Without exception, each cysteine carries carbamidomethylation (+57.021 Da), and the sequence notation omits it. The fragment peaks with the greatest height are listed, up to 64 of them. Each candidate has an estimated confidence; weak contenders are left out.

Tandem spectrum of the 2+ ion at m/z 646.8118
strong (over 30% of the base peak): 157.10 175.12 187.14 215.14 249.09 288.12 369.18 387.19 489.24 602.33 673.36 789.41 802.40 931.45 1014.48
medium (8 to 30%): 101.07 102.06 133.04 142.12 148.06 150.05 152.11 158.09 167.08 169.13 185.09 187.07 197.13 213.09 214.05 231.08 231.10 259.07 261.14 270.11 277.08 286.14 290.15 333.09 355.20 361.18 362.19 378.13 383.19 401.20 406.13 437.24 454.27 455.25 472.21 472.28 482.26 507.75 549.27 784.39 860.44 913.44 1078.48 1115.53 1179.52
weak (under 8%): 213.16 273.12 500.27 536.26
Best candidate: ITM[Oxidation]EEAIQADR
Confidence: 99%
Next best: -
Molecular formula: C52H89N15O21S
Theoretical neutral mass: 1291.6078 Da
Precursor error: +1.0 ppm
Matched intensity: 58%
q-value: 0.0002
Measured neutral mass: 1291.609 Da
Peaks accounted for: 175.12 (y1), 290.15 (y2), 361.18 (y3), 489.24 (y4), 602.33 (y5), 673.36 (y6), 802.40 (y7), 931.45 (y8), 1078.48 (y9), 1179.52 (y10), 215.14 (b2), 158.09 (y1-NH3), 273.12 (y2-NH3), 472.21 (y4-NH3), 784.39 (y7-H2O), 913.44 (y8-H2O), 1014.48 (y9-CH4SO), 1115.53 (y10-CH4SO), 197.13 (b2-H2O), 187.14 (a2), 187.07 (internal AD), 231.08 (internal TM[Oxidation]-H2O), 249.09 (internal TM[Oxidation]), 259.07 (internal M[Oxidation]E-H2O), 277.08 (internal M[Oxidation]E), 378.13 (internal TM[Oxidation]E), 406.13 (internal M[Oxidation]EE), 101.07 (Q immonium), 102.06 (E immonium)

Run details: Sample organism: Synechococcus elongatus PCC 7942 = FACHB-805. Recorded for this sample: strain: PCC 7942; material: isolated thylakoid membranes; genotype: wild type; medium: BG11; treatment: growth light (40 µmol photons m-2 s-1); time: 14 days. Protease used: trypsin. Acquired on Q Exactive.